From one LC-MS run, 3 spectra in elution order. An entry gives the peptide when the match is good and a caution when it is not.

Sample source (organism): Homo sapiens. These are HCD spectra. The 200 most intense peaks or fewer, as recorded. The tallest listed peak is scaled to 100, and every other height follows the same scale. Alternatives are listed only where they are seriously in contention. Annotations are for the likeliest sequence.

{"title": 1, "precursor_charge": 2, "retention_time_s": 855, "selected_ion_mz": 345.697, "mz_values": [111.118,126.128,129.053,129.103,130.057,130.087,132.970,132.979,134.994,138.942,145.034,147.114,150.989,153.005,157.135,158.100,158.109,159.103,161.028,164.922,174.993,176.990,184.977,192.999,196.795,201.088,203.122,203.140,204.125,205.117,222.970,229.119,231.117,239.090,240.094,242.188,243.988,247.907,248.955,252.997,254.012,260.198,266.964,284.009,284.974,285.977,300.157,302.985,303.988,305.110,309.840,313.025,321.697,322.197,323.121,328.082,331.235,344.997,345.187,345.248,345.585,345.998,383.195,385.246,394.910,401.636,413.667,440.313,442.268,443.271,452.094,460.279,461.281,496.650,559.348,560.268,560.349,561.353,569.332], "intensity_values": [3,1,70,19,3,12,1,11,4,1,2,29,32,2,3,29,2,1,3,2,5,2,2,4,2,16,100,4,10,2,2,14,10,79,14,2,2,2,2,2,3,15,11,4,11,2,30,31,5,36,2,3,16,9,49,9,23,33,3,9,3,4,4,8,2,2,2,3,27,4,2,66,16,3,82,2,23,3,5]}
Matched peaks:
203.122: a2
559.348: y5
460.279: y4
300.157: int(VQ[+0.9840]A)
147.114: y1
442.268: y4-18
331.235: y3
560.349: y5 M+1
129.103: y1-18
461.281: y4 M+1
260.198: y2
130.087: y1-17
204.125: a2 M+1
231.117: b2
443.271: y4-18 M+1
561.353: y5 M+2
242.188: y2-18
Peptide call: MVQ[+0.9840]AIK, probability 85% / MVQ[+0.9840]ALK, probability 15%
I/L variants: identical fragment masses.
Mods: deamidation on Q3 | Chemical formula: C30H55N7O9S | Backbone bonds with an ion: 5 of 5 | Neutral mass: 689.379 Da

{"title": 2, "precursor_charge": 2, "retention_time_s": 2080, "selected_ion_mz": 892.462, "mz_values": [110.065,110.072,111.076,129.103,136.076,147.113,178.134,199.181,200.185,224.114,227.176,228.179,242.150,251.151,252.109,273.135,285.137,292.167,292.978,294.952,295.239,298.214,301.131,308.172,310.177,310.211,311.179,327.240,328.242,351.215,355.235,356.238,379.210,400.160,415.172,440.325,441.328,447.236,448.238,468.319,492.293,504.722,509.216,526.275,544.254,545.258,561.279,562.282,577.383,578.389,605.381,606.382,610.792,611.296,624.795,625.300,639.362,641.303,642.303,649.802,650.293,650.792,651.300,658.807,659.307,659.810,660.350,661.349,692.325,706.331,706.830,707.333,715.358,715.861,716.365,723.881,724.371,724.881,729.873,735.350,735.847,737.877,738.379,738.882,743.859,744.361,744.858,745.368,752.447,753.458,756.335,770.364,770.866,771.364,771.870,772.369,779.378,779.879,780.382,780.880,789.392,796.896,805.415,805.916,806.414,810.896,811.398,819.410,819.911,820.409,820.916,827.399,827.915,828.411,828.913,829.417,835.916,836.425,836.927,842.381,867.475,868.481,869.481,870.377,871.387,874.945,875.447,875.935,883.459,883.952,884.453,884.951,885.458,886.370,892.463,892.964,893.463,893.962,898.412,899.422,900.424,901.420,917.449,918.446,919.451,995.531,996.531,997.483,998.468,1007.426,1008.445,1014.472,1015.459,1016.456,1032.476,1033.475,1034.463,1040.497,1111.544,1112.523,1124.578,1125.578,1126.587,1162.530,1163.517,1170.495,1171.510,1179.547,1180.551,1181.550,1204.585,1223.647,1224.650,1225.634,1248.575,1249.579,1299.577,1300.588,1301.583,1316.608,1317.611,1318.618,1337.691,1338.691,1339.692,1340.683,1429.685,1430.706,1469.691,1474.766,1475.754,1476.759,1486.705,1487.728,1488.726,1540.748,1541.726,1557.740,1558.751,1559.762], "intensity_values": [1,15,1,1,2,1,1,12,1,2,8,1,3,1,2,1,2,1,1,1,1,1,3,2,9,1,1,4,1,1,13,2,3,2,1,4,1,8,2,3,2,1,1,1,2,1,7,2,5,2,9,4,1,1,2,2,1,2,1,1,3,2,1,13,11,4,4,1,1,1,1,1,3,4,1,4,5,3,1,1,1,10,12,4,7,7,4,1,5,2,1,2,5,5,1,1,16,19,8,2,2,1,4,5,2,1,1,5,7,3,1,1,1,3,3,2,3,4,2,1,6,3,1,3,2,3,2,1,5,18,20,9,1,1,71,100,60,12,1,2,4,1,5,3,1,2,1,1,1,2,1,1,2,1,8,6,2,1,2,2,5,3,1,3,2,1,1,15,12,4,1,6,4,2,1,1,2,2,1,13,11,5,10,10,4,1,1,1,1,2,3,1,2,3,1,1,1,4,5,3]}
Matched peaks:
892.964: precursor(2+) M+1
892.463: precursor(2+)
893.463: precursor(2+) M+2
884.453: precursor-17(2+) M+1
779.879: y13(2+) M+1
883.952: precursor-17(2+)
779.378: y13(2+)
1179.547: y9
110.072: H immonium
355.235: b4
658.807: y10(2+)
1316.608: y10
199.181: a2
738.379: b13(2+) M+1
893.962: precursor(2+) M+3
1180.551: y9 M+1
1317.611: y10 M+1
659.307: y10(2+) M+1
737.877: b13(2+)
1337.691: b12
1338.691: b12 M+1
605.381: b6
884.951: precursor-17(2+) M+2
310.177: y2
1032.476: y8
780.382: y13(2+) M+2
227.176: b2
447.236: y3
561.279: y4
743.859: y12(2+)
744.361: y12(2+) M+1
819.911: b14(2+) M+1
1033.475: y8 M+1
867.475: b8
1223.647: b11
917.449: y7
883.459: precursor-18(2+)
1558.751: y13 M+1
577.383: a6
819.410: b14(2+)
770.866: y13-17(2+)
1124.578: b10
771.364: y13-17(2+) M+1
1318.618: y10 M+2
752.447: b7
606.382: b6 M+1
836.425: y14(2+) M+1
659.810: y10(2+) M+2
1224.650: b11 M+1
327.240: a4
738.882: b13(2+) M+2
1339.692: b12 M+2
1181.550: y9 M+2
1557.740: y13
440.325: a5
660.350: y5
900.424: y7-17
744.858: y12(2+) M+2
1125.578: b10 M+1
468.319: b5
242.150: int(IAG)
835.916: y14(2+)
650.293: y10-17(2+)
1559.762: y13 M+2
868.481: b8 M+1
301.131: int(HY)
1162.530: y9-17
820.409: b14(2+) M+2
379.210: int(AGLH)
918.446: y7 M+1
1299.577: y10-17
448.238: y3 M+1
356.238: b4 M+1
1015.459: y8-17
1486.705: y12
578.389: a6 M+1
562.282: y4 M+1
252.109: int(NH)
836.927: y14(2+) M+2
789.392: y6
136.076: Y immonium
995.531: b9
1300.588: y10-17 M+1
224.114: int(NH-28)
650.792: y10-17(2+) M+1
544.254: y4-17
285.137: int(HF)
308.172: int(GLH)
400.160: int(HFD)
780.880: y13(2+) M+3
901.420: y7-17 M+1
885.458: precursor-17(2+) M+3
771.870: y13-17(2+) M+2
1016.456: y8-17 M+1
251.151: int(LH)
298.214: b3
200.185: a2 M+1
311.179: y2 M+1
228.179: b2 M+1
996.531: b9 M+1
273.135: int(HY-28)
661.349: y5 M+1
147.113: y1
811.398: b14-17(2+) M+1
441.328: a5 M+1
649.802: y10-18(2+)
735.847: y12-17(2+) M+1
1126.587: b10 M+2
735.350: y12-17(2+)
1429.685: y11
129.103: y1-18
292.167: y2-18
810.896: b14-17(2+)
1469.691: y12-17
919.451: y7 M+2
1014.472: y8-18
415.172: int(NHY)
772.369: y13-17(2+) M+3
869.481: b8 M+2
820.916: b14(2+) M+3
545.258: y4-17 M+1
328.242: a4 M+1
1301.583: y10-17 M+2
1340.683: b12 M+3
111.076: H immonium M+1
Peptide call: IIAGLHFDQEVNHYK, probability 99%
Mods: none | Chemical formula: C82H122N22O23 | Backbone bonds with an ion: 14 of 14 | From protein: Ethanolamine-phosphate cytidylyltransferase (PCYT2, Q99447) | Neutral mass: 1782.909 Da

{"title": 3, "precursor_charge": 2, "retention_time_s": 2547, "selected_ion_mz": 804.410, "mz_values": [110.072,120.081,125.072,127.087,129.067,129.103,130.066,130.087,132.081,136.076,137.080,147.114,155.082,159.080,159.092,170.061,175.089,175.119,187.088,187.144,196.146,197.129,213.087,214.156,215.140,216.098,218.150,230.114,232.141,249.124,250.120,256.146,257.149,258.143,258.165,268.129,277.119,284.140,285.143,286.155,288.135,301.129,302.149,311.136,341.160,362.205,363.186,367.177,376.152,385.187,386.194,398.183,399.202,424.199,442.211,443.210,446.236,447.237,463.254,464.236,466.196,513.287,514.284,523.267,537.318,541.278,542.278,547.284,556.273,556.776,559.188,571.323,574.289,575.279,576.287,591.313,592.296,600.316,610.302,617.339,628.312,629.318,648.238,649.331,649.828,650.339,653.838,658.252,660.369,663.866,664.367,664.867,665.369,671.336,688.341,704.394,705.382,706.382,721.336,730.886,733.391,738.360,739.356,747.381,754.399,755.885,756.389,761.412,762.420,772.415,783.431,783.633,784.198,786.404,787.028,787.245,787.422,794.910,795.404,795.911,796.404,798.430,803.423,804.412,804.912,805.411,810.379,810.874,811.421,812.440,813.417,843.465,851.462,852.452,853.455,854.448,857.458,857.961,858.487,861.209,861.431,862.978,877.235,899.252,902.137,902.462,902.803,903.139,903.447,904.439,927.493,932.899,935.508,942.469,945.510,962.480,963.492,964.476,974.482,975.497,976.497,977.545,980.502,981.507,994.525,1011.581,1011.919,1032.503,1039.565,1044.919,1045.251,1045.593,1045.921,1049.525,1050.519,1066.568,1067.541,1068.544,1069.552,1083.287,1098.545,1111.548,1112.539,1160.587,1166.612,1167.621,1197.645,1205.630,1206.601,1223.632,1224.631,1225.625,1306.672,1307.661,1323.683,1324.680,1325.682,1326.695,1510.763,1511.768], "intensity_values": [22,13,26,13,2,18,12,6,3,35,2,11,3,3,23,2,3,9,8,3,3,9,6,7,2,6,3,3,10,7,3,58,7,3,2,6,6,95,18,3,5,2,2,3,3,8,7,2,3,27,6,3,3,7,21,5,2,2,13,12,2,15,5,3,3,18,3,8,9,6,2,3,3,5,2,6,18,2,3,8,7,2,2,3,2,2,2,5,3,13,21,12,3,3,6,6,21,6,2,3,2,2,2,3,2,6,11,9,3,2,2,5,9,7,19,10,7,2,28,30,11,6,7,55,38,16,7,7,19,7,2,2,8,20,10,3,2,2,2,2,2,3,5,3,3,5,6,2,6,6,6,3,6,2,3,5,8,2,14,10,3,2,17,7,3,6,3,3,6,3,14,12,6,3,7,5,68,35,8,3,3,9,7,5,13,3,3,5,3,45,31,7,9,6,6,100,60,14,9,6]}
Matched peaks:
1324.680: y12
284.140: b2
1067.541: y9
1325.682: y12 M+1
256.146: a2
804.412: precursor(2+)
1223.632: y11
804.912: precursor(2+) M+1
1068.544: y9 M+1
1224.631: y11 M+1
795.911: precursor-18(2+) M+1
795.404: precursor-18(2+)
385.187: b3
159.092: W immonium
705.382: y6
442.211: b4
852.452: y7
592.296: y5
285.143: b2 M+1
541.278: b5
129.103: y1-18
980.502: y8
805.411: precursor(2+) M+2
513.287: a5
1326.695: y12 M+2
463.254: y4
120.081: F immonium
1166.612: y10
756.389: y13(2+) M+1
147.114: y1
853.455: y7 M+1
1510.763: y13
1306.672: y12-18
362.205: y3
1069.552: y9 M+2
963.492: y8-17
1225.625: y11 M+2
1050.519: y9-17
981.507: y8 M+1
257.149: a2 M+1
628.312: b6
424.199: b4-18
130.087: y1-17
706.382: y6 M+1
755.885: y13(2+)
386.194: b3 M+1
1511.768: y13 M+1
216.098: int(SQ)
903.447: b8
288.135: int(WT)
1205.630: y11-18
443.210: b4 M+1
574.289: y5-18
1167.621: y10 M+1
523.267: b5-18
1206.601: y11-17
1049.525: y9-18
610.302: b6-18
542.278: b5 M+1
258.143: y2-17
653.838: y12-18(2+)
738.360: b7-18
629.318: b6 M+1
600.316: a6
367.177: b3-18
Peptide call: PWTGVSQFLQ[+0.9840]TSQK, probability 60% / PWTGVSQFLQTSQ[+0.9840]K, probability 40%
The site of the modification is ambiguous.
From protein: Ethanolamine-phosphate cytidylyltransferase (PCYT2, Q99447) | Neutral mass: 1606.805 Da